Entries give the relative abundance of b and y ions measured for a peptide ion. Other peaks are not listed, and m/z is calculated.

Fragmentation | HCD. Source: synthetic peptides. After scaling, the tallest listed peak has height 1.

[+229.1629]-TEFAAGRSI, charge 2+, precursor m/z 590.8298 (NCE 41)
(132.102,0.18) (y(1))
(219.134,0.36) (y(2))
(331.218,0.42) (b(1))
(375.235,0.06) (y(3))
(460.260,0.79) (b(2))
(481.766,0.43) (b(7)(2+))
(503.294,0.15) (y(5))
(525.282,0.16) (b(8)(2+))
(574.331,0.17) (y(6))
(607.329,0.86) (b(3))
(678.366,1.00) (b(4))
(721.399,0.49) (y(7))
(749.403,0.46) (b(5))
(806.425,0.36) (b(6))
(850.442,0.26) (y(8))

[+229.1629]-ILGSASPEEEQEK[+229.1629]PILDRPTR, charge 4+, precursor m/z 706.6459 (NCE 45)
(175.119,0.37) (y(1))
(265.164,0.27) (y(4)(2+))
(276.167,0.03) (y(2))
(322.677,0.01) (y(5)(2+))
(343.254,0.87) (b(1))
(373.219,0.60) (y(3))
(379.219,0.02) (y(6)(2+))
(442.280,0.02) (y(9)(3+))
(456.338,0.42) (b(2))
(484.288,0.07) (y(8)(2+))
(485.294,0.05) (y(10)(3+))
(513.360,0.58) (b(3))
(527.981,0.01) (y(11)(3+))
(529.320,0.26) (y(4))
(570.995,0.01) (y(12)(3+))
(600.392,1.00) (b(4))
(614.009,0.01) (y(13)(3+))
(644.347,0.01) (y(5))
(662.917,0.05) (y(9)(2+))
(671.429,0.51) (b(5))
(689.374,0.01) (y(15)(3+))
(727.438,0.02) (y(10)(2+))
(757.432,0.03) (y(6))
(758.461,0.38) (b(6))
(791.467,0.02) (y(11)(2+))
(855.989,0.01) (y(12)(2+))
(920.510,0.01) (y(13)(2+))
(967.568,0.06) (y(8))
(984.556,0.04) (b(8))
(985.031,0.01) (y(14)(2+))
(1033.558,0.02) (y(15)(2+))
(1034.072,0.02) (b(15)(2+))
(1113.599,0.02) (b(9))
(1242.641,0.01) (b(10))

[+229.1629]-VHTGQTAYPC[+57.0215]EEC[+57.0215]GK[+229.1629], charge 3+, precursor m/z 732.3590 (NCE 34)
(284.176,0.01) (b(3)(2+))
(297.168,0.03) (y(3)(2+))
(312.687,0.04) (b(4)(2+))
(329.239,0.06) (b(1))
(376.276,0.09) (y(1))
(376.716,0.36) (b(5)(2+))
(427.240,0.49) (b(6)(2+))
(433.297,0.40) (y(2))
(462.759,0.63) (b(7)(2+))
(466.298,0.16) (b(2))
(506.225,0.06) (y(6)(2+))
(544.290,0.14) (b(8)(2+))
(554.752,0.87) (y(7)(2+))
(567.345,0.09) (b(3))
(592.817,0.01) (b(9)(2+))
(593.328,0.53) (y(3))
(624.367,0.10) (b(4))
(636.284,0.13) (y(8)(2+))
(722.370,0.39) (y(4))
(752.425,0.13) (b(5))
(801.875,0.01) (b(12)(2+))
(851.413,0.33) (y(5))
(853.473,0.10) (b(6))
(924.510,0.37) (b(7))
(1011.444,0.21) (y(6))
(1087.573,0.41) (b(8))
(1108.496,1.00) (y(7))
(1271.560,0.09) (y(8))
(1342.597,0.01) (y(9))

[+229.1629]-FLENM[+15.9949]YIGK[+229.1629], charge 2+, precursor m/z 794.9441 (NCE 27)
(376.276,0.37) (y(1))
(377.239,0.81) (b(1))
(433.297,1.00) (y(2))
(490.323,0.58) (b(2))
(546.381,0.38) (y(3))
(619.365,0.60) (b(3))
(709.445,0.33) (y(4))
(733.408,0.20) (b(4))
(856.480,0.08) (y(5))
(880.444,0.20) (b(5))
(970.523,0.31) (y(6))
(1043.507,0.17) (b(6))
(1099.566,0.23) (y(7))
(1156.591,0.29) (b(7))
(1212.650,0.23) (y(8))
(1213.612,0.19) (b(8))

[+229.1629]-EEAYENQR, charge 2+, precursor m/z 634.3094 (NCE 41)
(175.119,0.91) (y(1))
(303.178,0.17) (y(2))
(359.213,0.44) (b(1))
(417.220,0.35) (y(3))
(488.255,0.72) (b(2))
(559.292,1.00) (b(3))
(722.356,0.57) (b(4))
(780.363,0.26) (y(6))
(851.398,0.37) (b(5))
(909.406,0.20) (y(7))
(1093.500,0.16) (b(7))

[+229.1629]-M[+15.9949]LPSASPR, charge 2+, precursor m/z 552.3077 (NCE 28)
(175.119,0.41) (y(1))
(272.172,0.32) (y(2))
(359.204,0.08) (y(3))
(364.208,0.10) (y(7)(2+))
(377.206,0.65) (b(1))
(490.290,0.60) (b(2))
(517.273,0.14) (y(5))
(614.326,1.00) (y(6))
(727.410,0.41) (y(7))
(745.412,0.19) (b(5))
(832.444,0.56) (b(6))

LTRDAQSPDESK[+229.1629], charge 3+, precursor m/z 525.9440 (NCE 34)
(215.139,0.04) (b(2))
(232.158,0.06) (y(2)(2+))
(371.240,0.04) (b(3))
(376.276,0.51) (y(1))
(402.719,0.34) (y(5)(2+))
(446.235,0.24) (y(6)(2+))
(463.308,1.00) (y(2))
(486.267,0.12) (b(4))
(557.304,0.16) (b(5))
(592.350,0.60) (y(3))
(681.347,0.25) (y(10)(2+))
(685.363,0.43) (b(6))
(707.377,0.75) (y(4))
(731.870,0.04) (y(11)(2+))
(772.395,0.49) (b(7))
(804.430,0.40) (y(5))
(984.474,0.10) (b(9))

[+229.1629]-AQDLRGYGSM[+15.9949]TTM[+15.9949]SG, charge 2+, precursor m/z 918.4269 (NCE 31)
(163.071,0.02) (y(2))
(301.207,0.14) (b(1))
(310.107,0.09) (y(3))
(411.154,0.05) (y(4))
(429.266,0.06) (b(2))
(512.202,0.02) (y(5))
(517.285,0.02) (b(7)(2+))
(544.293,1.00) (b(3))
(545.796,0.03) (b(8)(2+))
(589.312,0.02) (b(9)(2+))
(657.377,0.04) (b(4))
(662.829,0.04) (b(10)(2+))
(713.353,0.04) (b(11)(2+))
(763.877,0.18) (b(12)(2+))
(813.478,0.06) (b(5))
(837.395,0.11) (b(13)(2+))
(880.911,0.05) (b(14)(2+))
(1033.563,0.03) (b(7))
(1090.584,0.03) (b(8))
(1177.616,0.02) (b(9))
(1292.561,0.14) (y(12))
(1425.699,0.02) (b(11))

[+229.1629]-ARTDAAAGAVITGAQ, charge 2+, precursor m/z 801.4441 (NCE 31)
(147.076,0.33) (y(1))
(218.114,0.13) (y(2))
(275.135,0.08) (y(3))
(376.183,0.22) (y(4))
(443.751,0.02) (b(7)(2+))
(472.262,0.05) (b(8)(2+))
(489.267,0.08) (y(5))
(507.780,0.40) (b(9)(2+))
(557.314,1.00) (b(10)(2+))
(588.335,0.01) (y(6))
(613.856,0.59) (b(11)(2+))
(664.380,0.32) (b(12)(2+))
(673.383,0.11) (b(4))
(692.891,0.39) (b(13)(2+))
(728.409,0.38) (b(14)(2+))
(744.420,0.02) (b(5))
(815.457,0.04) (b(6))
(886.494,0.04) (b(7))
(943.516,0.02) (b(8))
(1014.553,0.15) (b(9))
(1113.621,0.28) (b(10))
(1226.705,0.18) (b(11))
(1327.753,0.05) (b(12))
(1384.775,0.05) (b(13))
(1455.812,0.06) (b(14))

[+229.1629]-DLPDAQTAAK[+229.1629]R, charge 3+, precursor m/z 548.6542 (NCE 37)
(175.119,0.24) (y(1))
(337.729,0.04) (y(4)(2+))
(345.197,0.41) (b(1))
(388.253,0.03) (y(5)(2+))
(452.282,0.02) (y(6)(2+))
(458.281,0.39) (b(2))
(487.801,1.00) (y(7)(2+))
(532.377,0.01) (y(2))
(545.314,0.04) (y(8)(2+))
(555.334,0.02) (b(3))
(593.841,0.43) (y(9)(2+))
(603.414,0.03) (y(3))
(650.383,0.47) (y(10)(2+))
(670.361,0.88) (b(4))
(674.451,0.05) (y(4))
(735.422,0.18) (b(10)(2+))
(741.398,0.22) (b(5))
(775.499,0.09) (y(5))
(869.457,0.12) (b(6))
(903.557,0.03) (y(6))
(970.504,0.03) (b(7))
(974.594,0.05) (y(7))
(1041.541,0.02) (b(8))
(1089.621,0.04) (y(8))
(1112.578,0.03) (b(9))
(1186.674,0.10) (y(9))

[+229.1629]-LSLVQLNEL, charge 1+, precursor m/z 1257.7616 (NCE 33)
(343.254,0.23) (b(1))
(375.187,0.02) (y(3))
(430.286,0.40) (b(2))
(543.370,0.71) (b(3))
(616.330,0.01) (y(5))
(642.439,0.91) (b(4))
(770.497,1.00) (b(5))
(883.581,0.38) (b(6))
(997.624,0.23) (b(7))
(1126.667,0.23) (b(8))

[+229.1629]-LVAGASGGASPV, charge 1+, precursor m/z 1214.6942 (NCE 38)
(215.139,0.18) (y(2))
(302.171,0.04) (y(3))
(343.254,1.00) (b(1))
(442.323,0.73) (b(2))
(513.360,0.39) (b(3))
(570.381,0.44) (b(4))
(641.418,0.27) (b(5))
(728.450,0.13) (b(6))
(785.472,0.10) (b(7))
(842.493,0.24) (b(8))
(913.530,0.14) (b(9))
(1000.562,0.07) (b(10))

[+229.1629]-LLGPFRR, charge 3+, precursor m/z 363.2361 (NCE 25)
(166.114,0.01) (y(2)(2+))
(175.119,0.59) (y(1))
(288.174,0.21) (y(4)(2+))
(316.685,0.18) (y(5)(2+))
(331.220,0.04) (y(2))
(343.254,0.82) (b(1))
(373.227,0.23) (y(6)(2+))
(456.338,0.34) (b(2))
(457.295,0.37) (b(6)(2+))
(478.288,0.06) (y(3))
(513.360,1.00) (b(3))
(575.341,0.04) (y(4))
(632.363,0.06) (y(5))
(745.447,0.04) (y(6))
(757.481,0.07) (b(5))

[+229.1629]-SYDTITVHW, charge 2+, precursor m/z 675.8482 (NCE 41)
(205.097,0.09) (y(1))
(317.202,0.13) (b(1))
(342.156,0.27) (y(2))
(480.266,0.10) (b(2))
(595.292,0.83) (b(3))
(696.340,1.00) (b(4))
(809.424,0.52) (b(5))
(910.472,0.40) (b(6))
(1009.540,0.05) (b(7))